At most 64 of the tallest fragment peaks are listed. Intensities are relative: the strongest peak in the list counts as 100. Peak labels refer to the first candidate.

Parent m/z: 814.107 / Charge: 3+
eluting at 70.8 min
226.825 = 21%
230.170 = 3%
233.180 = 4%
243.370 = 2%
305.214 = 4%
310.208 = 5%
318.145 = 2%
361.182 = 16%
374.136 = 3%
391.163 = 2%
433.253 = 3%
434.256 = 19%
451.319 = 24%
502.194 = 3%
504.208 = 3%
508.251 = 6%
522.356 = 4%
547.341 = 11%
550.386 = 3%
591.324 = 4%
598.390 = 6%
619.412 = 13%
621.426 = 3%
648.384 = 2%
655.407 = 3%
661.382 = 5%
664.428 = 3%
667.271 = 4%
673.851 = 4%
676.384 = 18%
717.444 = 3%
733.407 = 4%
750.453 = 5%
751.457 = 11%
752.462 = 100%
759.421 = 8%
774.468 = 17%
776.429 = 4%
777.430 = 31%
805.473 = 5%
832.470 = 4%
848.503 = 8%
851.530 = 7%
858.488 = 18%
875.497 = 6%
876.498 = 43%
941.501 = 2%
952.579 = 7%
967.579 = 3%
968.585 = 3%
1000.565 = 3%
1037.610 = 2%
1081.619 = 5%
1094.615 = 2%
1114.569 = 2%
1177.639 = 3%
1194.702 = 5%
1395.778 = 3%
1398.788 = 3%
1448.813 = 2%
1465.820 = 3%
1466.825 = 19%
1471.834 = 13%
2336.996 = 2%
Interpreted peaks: 451.319 is y1; 522.356 is y2; 619.412 is y3; 310.208 is y3^2+; 750.453 is y4; 1037.610 is y7; 1094.615 is y8; 434.256 is b1; 547.341 is b2; 661.382 is b3; 774.468 is b4; 1000.565 is b6; 305.214 is intact tag
Interpretation: [+304.2071]-EINLPEM[+15.9949]QAGSSIMPAK[+304.2071]
Estimated confidence: 0.99
Alternatives: none
PTMs: a TMTpro tag on the N-terminus, oxidation on M7 and a TMTpro tag on K17
Chemical formula: C93[13C]14H180N22[15N]4O33S2
Intensity explained: 21%
Cleavages seen: 11 of 16
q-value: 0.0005
Protein match: Aspartate ammonia-lyase (aspA, Q6MJC4)
Position in protein: 315-331
Protein's organism: Bdellovibrio bacteriovorus
Observed mass: 2439.299 Da
Residues whose order the peaks leave open: P5-E6, M7-A9, S11-I13
Likely interfering peptide: [+304.2071]-ELETVPGFK[+304.2071]/2 at m/z 814.48, with 598.390 is y2; 655.407 is y3; 676.384 is b3; 752.462 is y4; 777.430 is b4; 851.530 is y5; 876.498 is b5; 952.579 is y6; 1081.619 is y7; 1177.639 is b8; 1194.702 is y8

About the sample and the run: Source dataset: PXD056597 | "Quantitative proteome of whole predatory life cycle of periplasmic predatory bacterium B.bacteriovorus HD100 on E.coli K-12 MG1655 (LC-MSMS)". Species sampled: Bdellovibrio bacteriovorus HD100. The sample: strain: HD100 and K-12 MG1655; material: cell pellet; genotype: wild type; medium: Ca/HEPES buffer. Protein cleavage by trypsin. Source instrument: Orbitrap Fusion Lumos.